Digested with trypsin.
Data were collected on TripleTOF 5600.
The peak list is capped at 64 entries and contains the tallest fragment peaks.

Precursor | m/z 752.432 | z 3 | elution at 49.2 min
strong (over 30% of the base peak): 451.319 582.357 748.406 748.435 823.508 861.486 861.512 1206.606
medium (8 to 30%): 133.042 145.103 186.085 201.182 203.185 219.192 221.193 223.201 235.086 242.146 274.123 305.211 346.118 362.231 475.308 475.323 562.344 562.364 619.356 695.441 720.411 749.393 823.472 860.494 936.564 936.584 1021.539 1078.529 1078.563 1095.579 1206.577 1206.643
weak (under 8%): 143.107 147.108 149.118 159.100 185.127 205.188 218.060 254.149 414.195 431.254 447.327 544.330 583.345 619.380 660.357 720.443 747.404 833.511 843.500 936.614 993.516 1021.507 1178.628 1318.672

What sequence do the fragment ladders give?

Precursor m/z 752.432 at 3+ works out to 2254.274 Da neutral mass.

y ladder, read from the C-terminal end, beginning with water plus a proton (19.018):
y1 451.319: +432.301 = K(+304.21)
y2 582.357: +131.038 = M
y3 695.441: +113.084 = L/I
y(n) 823.508: +128.067 = maybe Q, or A + G; order not shown
y(n) 936.584: +113.076 = L/I
Whole peptide (MH+) minus the last y ion: 1318.70 = an unread stretch

b-ion ladder, read starting at the N-terminus, from a single proton (1.007):
b1 362.231: +361.224 = G with the terminal +304.21
b2 475.323: +113.092 = L/I
b3 562.344: +87.021 = S
b4 619.380: +57.036 = G
b5 748.406: +129.026 = E
b6 861.486: +113.080 = L/I
b(n) 1206.606: +345.120 = an unread stretch

Between the cleavages of b 1206.606 and y 936.584, by the precursor mass: 113.10 = L/I

Result: (+304.21)-GLSGEL[gap 345.120]LL[gap 128.067]LMK(+304.21), incomplete where a mass is shown. I and L are not distinguished.

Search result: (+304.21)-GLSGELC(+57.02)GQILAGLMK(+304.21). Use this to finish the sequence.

- C(+57.02)GQ: calculated 345.111, observed 345.120
- AG: calculated 128.059, observed 128.067
Total: 2254.264 Da calculated, 2254.274 Da from the precursor.

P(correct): 90%
Annotated peaks: {"133.04": "C(cam) immonium", "185.13": "LA internal", "186.09": "GQ internal", "218.06": "C(+57.02)G internal", "274.12": "LC(+57.02) internal", "305.21": "whole tag", "346.12": "C(+57.02)GQ internal", "362.23": "b1", "447.33": "a2", "451.32": "y1", "475.32": "b2", "544.33": "b3-H2O", "562.34": "b3", "582.36": "y2", "619.38": "b4", "695.44": "y3", "748.41": "b5", "823.51": "y5", "843.50": "b6-H2O", "861.49": "b6", "936.58": "y6", "1021.54": "b7", "1078.56": "b8", "1206.61": "b9"}